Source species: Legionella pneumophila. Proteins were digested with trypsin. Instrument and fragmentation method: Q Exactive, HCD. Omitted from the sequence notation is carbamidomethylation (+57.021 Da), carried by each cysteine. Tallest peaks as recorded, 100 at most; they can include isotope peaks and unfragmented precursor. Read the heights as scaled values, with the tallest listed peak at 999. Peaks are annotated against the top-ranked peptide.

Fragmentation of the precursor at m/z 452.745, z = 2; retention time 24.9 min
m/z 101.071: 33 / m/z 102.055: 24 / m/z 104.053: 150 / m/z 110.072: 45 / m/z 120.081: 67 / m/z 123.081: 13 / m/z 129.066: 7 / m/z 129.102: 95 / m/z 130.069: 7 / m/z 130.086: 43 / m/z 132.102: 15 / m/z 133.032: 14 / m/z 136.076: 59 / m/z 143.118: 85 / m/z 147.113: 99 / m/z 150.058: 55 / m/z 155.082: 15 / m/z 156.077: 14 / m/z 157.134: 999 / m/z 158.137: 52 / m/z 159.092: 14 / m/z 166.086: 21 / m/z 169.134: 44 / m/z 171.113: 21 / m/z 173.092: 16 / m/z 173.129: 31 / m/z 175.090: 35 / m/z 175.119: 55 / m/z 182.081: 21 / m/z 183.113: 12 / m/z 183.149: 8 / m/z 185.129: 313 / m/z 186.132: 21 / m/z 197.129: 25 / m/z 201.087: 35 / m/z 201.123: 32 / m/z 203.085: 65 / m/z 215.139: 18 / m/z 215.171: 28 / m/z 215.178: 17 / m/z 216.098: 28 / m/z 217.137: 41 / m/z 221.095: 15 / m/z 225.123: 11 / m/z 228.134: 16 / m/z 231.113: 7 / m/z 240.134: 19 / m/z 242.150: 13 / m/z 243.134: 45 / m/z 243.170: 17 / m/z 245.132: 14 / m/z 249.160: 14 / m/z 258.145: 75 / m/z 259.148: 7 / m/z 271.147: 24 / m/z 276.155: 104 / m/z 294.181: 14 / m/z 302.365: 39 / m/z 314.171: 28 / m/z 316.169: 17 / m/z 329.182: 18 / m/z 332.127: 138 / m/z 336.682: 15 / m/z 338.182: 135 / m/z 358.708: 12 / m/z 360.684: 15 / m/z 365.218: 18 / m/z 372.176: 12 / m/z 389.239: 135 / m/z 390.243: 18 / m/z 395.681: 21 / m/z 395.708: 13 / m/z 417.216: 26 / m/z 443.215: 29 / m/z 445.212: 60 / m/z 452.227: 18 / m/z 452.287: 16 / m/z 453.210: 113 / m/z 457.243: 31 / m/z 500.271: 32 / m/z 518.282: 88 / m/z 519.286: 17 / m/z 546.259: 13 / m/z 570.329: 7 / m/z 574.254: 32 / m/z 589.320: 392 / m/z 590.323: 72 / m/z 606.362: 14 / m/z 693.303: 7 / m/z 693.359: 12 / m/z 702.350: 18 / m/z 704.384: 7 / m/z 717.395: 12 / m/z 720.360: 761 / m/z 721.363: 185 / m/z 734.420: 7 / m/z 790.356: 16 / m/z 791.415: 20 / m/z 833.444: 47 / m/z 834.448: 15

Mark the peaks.
102.055: E immonium
104.053: M immonium
129.102: y(1)-H2O
130.086: y(1)-NH3
147.113: y(1)
157.134: a(2)
158.137: a(2) isotope
173.092: int(AE-CO)
175.090: int(MA-CO)
185.129: b(2)
186.132: b(2) isotope
201.087: int(AE)
203.085: int(MA)
215.139: int(EL-CO)
217.137: int(LM-CO)
225.123: int(EL-H2O)
243.134: int(EL)
245.132: int(LM)
258.145: y(2)-H2O
259.148: y(2)-H2O isotope
276.155: y(2)
314.171: int(AEL)
316.169: b(3)
332.127: int(MAE)
360.684: y(6)^2+
372.176: int(ELE)
389.239: y(3)
390.243: y(3) isotope
443.215: int(AELE)
445.212: int(LMAE)
500.271: y(4)-H2O
518.282: y(4)
519.286: y(4) isotope
589.320: y(5)
590.323: y(5) isotope
702.350: y(6)-H2O
720.360: y(6)
721.363: y(6) isotope
833.444: y(7)
834.448: y(7) isotope

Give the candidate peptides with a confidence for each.
1) ALMAELEK - 99%

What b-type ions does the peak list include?
b2 and b3.

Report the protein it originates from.
2-oxoglutarate dehydrogenase E1 component (JBK99_07415, A0AAN5Q0B1), residues 865 to 872; number of other genes with the same peptide: 4.

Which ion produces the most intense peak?
m/z 157.134 is identified as a(2), representing the first 2 residues (AL), charge 1+, minus CO.

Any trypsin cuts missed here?
Missed sites: 0.